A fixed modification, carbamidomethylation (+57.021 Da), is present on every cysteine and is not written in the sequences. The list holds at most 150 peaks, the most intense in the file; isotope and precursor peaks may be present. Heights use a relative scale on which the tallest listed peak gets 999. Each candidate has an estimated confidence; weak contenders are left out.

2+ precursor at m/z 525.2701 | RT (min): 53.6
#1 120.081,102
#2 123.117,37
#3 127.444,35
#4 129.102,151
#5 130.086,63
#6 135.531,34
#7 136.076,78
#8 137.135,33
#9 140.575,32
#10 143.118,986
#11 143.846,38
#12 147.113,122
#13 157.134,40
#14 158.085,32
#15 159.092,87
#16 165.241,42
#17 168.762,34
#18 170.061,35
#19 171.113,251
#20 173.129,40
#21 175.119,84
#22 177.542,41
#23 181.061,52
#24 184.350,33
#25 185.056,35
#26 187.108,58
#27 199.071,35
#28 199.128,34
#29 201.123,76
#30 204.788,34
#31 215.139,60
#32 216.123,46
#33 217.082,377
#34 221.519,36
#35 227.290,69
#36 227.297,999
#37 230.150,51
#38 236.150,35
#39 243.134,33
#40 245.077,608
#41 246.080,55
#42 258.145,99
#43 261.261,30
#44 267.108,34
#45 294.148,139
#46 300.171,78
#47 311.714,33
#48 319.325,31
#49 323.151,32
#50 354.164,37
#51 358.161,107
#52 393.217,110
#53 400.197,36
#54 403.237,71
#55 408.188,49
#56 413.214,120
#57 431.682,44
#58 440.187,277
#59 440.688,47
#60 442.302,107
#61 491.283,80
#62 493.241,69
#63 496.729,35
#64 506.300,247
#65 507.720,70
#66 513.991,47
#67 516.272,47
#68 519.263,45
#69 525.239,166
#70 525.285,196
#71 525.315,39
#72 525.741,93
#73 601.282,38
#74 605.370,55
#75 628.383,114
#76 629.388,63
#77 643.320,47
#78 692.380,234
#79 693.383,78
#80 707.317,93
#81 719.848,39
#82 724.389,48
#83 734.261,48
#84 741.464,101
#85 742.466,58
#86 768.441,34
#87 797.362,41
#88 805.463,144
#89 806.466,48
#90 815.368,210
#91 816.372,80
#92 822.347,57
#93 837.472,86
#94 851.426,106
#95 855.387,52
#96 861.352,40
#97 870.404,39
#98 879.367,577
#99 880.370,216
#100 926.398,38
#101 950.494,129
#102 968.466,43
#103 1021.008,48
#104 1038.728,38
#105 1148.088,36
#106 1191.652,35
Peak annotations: 129.102 y1-H2O, 130.086 y1-NH3, 147.113 y1, 159.092 imm W, 217.082 a2, 230.150 y2-CH4SO, 245.077 b2, 246.080 b2 isotope, 294.148 y2, 358.161 b3, 393.217 y3, 403.237 y6++, 442.302 y4-CH4SO, 506.300 y4, 628.383 y5-CH4SO, 629.388 y5-CH4SO isotope, 692.380 y5, 693.383 y5 isotope, 741.464 y6-CH4SO, 742.466 y6-CH4SO isotope, 805.463 y6, 806.466 y6 isotope
Ranking:
1. DELWLVM[+15.9949]K (almost certain)
Mods: oxidation on M7; Theoretical neutral mass: 1048.5263 Da; Explained intensity: 29%; Residues whose order the peaks leave open: D1-E2

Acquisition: Source species: Homo sapiens. Enzyme: trypsin. Spectra from Orbitrap Exploris 480, fragmentation method HCD.